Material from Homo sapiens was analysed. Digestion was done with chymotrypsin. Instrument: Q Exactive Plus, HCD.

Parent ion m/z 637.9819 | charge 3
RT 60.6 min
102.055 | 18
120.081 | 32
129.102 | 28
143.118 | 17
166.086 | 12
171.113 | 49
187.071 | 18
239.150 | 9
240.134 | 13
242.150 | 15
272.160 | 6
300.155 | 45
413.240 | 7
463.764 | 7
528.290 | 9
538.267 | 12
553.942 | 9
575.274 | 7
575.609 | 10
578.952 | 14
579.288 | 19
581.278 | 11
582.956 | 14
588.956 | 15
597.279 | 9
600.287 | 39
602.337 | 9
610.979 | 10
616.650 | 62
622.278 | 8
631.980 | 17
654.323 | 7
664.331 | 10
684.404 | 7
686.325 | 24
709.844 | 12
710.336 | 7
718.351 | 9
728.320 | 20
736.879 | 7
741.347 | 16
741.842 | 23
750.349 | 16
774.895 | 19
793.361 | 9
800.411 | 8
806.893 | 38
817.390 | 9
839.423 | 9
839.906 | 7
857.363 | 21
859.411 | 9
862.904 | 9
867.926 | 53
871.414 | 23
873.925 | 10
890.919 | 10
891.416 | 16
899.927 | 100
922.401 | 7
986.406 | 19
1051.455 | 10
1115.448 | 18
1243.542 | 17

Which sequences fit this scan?
* LGELQKKEEEMRQM(ox)F (confidence 95%)

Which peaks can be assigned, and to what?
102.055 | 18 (immonium E)
120.081 | 32 (immonium F)
129.102 | 28 (n/a)
143.118 | 17 (a2)
166.086 | 12 (y1)
171.113 | 49 (b2)
187.071 | 18 (internal GE)
239.150 | 9 (n/a)
240.134 | 13 (n/a)
242.150 | 15 (internal LQ)
272.160 | 6 (a3)
300.155 | 45 (b3)
413.240 | 7 (b4)
463.764 | 7 (b8++)
528.290 | 9 (b9++)
538.267 | 12 (y12+++)
553.942 | 9 (n/a)
575.274 | 7 (n/a)
575.609 | 10 (n/a)
578.952 | 14 (n/a)
579.288 | 19 (n/a)
581.278 | 11 (y13+++)
582.956 | 14 (n/a)
588.956 | 15 (n/a)
597.279 | 9 (y4)
600.287 | 39 (y14+++)
602.337 | 9 (n/a)
610.979 | 10 (n/a)
616.650 | 62 (parent-CH4SO+++)
622.278 | 8 (y9++)
631.980 | 17 (parent-H2O+++)
654.323 | 7 (y10-CH4SO++)
664.331 | 10 (n/a)
684.404 | 7 (n/a)
686.325 | 24 (y10++)
709.844 | 12 (n/a)
710.336 | 7 (n/a)
718.351 | 9 (y11-CH4SO++)
728.320 | 20 (y5)
736.879 | 7 (n/a)
741.347 | 16 (y11-H2O++)
741.842 | 23 (y11-NH3++)
750.349 | 16 (y11++)
774.895 | 19 (y12-CH4SO++)
793.361 | 9 (y6-CH4SO)
800.411 | 8 (b13++)
806.893 | 38 (y12++)
817.390 | 9 (n/a)
839.423 | 9 (n/a)
839.906 | 7 (n/a)
857.363 | 21 (y6)
859.411 | 9 (n/a)
862.904 | 9 (y13-NH3++)
867.926 | 53 (y14-CH4SO++)
871.414 | 23 (y13++)
873.925 | 10 (b14++)
890.919 | 10 (y14-H2O++)
891.416 | 16 (y14-NH3++)
899.927 | 100 (y14++)
922.401 | 7 (y7-CH4SO)
986.406 | 19 (y7)
1051.455 | 10 (y8-CH4SO)
1115.448 | 18 (y8)
1243.542 | 17 (y9)